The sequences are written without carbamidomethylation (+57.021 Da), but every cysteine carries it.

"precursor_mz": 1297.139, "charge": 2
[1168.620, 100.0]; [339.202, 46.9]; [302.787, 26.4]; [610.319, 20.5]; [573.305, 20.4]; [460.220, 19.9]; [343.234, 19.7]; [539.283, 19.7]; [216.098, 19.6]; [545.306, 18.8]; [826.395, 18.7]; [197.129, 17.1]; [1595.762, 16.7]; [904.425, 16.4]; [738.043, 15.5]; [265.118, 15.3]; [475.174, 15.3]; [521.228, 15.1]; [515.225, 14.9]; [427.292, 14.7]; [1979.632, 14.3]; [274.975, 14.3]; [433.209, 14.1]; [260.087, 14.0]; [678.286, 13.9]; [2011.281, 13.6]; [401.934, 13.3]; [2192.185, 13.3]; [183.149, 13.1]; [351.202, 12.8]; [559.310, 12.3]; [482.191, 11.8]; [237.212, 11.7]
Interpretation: SQGSDIYEIDFAVPLQEAASEPVK
Estimated confidence: low
Fragment ions:
m/z 1168.620: y_11
m/z 339.202: internal PLQ
m/z 610.319: internal PLQEAA
m/z 343.234: y_3
m/z 539.283: internal PLQEA
m/z 216.098: b_2
m/z 475.174: b_5
m/z 521.228: internal DIYE
m/z 433.209: internal DFAV
m/z 260.087: internal GSD
m/z 559.310: y_5

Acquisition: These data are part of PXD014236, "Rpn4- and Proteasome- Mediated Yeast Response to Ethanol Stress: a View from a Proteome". The analysed material came from Saccharomyces cerevisiae. Cells lysed by sonication in ProteaseMAX, reduced, alkylated, trypsin digested, desalted on Oasis HLB. Nano LC C18 (120 min gradient) on Q Exactive HF, DDA top 15. The sample: medium: YPD. The digesting enzyme was trypsin. Instrument = Q Exactive HF.